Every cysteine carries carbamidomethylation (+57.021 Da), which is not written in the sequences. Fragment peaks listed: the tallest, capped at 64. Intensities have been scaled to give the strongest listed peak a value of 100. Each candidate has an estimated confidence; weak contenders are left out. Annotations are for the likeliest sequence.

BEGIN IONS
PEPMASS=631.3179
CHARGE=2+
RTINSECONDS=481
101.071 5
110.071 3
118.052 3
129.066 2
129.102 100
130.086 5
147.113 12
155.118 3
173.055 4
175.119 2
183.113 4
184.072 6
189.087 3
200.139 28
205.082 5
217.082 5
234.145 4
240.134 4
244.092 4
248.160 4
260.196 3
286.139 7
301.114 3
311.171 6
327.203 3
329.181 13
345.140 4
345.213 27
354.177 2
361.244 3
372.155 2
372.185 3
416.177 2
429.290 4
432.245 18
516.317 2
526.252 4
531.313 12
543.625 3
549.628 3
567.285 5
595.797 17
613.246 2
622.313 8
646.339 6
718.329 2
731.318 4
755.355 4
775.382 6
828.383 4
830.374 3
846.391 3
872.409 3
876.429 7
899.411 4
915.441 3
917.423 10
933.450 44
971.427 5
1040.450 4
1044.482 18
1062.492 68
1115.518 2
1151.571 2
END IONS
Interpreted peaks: 129.10 (y1-H2O); 130.09 (y1-NH3); 147.11 (y1); 183.11 (b2-NH3); 200.14 (b2); 248.16 (y2); 286.14 (int. SPT); 311.17 (b3-H2O); 327.20 (y3-H2O); 329.18 (b3); 345.21 (y3); 432.25 (y4); 531.31 (y5); 595.80 (y11++); 622.31 (precursor-H2O++); 646.34 (y6); 731.32 (b7); 775.38 (y7); 876.43 (y8); 899.41 (b9-H2O); 915.44 (y9-H2O); 917.42 (b9); 933.45 (y9); 1044.48 (y10-H2O); 1062.49 (y10); 1115.52 (b11)
Candidate sequences:
1. AKEGTEDVSPTK, probability 0.99
Modified residues: none
Mass error: +1.2 ppm
Matched intensity: 77%
Backbone bonds with an ion: 11 of 11
Protein: Triadin (TRDN, Q13061)
Position in protein: 670-681
Organism: Homo sapiens
Precursor neutral mass: 1260.621 Da
Order not fixed by the main ion series: none

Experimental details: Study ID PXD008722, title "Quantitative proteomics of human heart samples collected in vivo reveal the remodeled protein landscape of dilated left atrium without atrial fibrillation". Material from Homo sapiens was analysed. Recorded for this sample: material: right atrium biopsy; clinical group: mitral valve regurgitation; fraction: 2. Cleaved with trypsin. Instrument: Q Exactive, HCD.